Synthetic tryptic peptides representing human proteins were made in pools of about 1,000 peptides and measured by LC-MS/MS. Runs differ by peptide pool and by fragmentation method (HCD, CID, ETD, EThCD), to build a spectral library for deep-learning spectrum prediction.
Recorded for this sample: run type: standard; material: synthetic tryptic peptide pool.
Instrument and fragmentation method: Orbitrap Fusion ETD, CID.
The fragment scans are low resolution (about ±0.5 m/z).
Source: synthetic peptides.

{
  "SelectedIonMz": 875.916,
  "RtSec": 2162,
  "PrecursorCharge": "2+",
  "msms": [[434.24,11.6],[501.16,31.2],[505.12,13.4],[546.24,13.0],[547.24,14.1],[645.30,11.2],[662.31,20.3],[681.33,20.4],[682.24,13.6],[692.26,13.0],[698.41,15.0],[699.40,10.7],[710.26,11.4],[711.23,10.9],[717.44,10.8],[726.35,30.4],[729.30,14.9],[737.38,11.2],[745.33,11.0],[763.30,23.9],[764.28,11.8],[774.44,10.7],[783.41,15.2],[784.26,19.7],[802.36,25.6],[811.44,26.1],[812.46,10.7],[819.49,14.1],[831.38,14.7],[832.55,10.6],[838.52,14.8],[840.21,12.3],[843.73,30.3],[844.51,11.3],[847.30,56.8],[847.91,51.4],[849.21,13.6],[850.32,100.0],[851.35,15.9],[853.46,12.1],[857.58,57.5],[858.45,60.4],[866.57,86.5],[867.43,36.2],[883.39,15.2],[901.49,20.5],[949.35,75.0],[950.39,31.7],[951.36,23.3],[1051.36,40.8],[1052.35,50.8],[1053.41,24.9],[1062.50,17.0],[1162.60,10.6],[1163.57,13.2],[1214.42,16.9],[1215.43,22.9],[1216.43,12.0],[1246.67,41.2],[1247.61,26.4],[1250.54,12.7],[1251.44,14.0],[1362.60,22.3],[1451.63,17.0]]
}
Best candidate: WIC[Carbamidomethyl]QTIVSTNQYTH (very high)
Modified residues: carbamidomethylation on C3; Molecular formula: C77H115N21O24S; Intensity explained: 35%; Cleavages seen: 7 of 13; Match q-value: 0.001; Measured neutral mass: 1749.817 Da; Termini: one end was not made by the enzyme
Peak assignments:
  662.31 y(5)
  726.35 y(12) 2+
  745.33 y(6)-H2O
  763.30 y(6)
  764.28 y(6) iso1
  784.26 b(6)-H2O
  802.36 b(6)
  850.32 y(7)
  851.35 y(7) iso1
  866.57 p-H2O 2+
  883.39 b(7)-H2O
  901.49 b(7)
  949.35 y(8)
  950.39 y(8) iso1
  1062.50 y(9)
  1163.57 y(10)
  1451.63 y(12)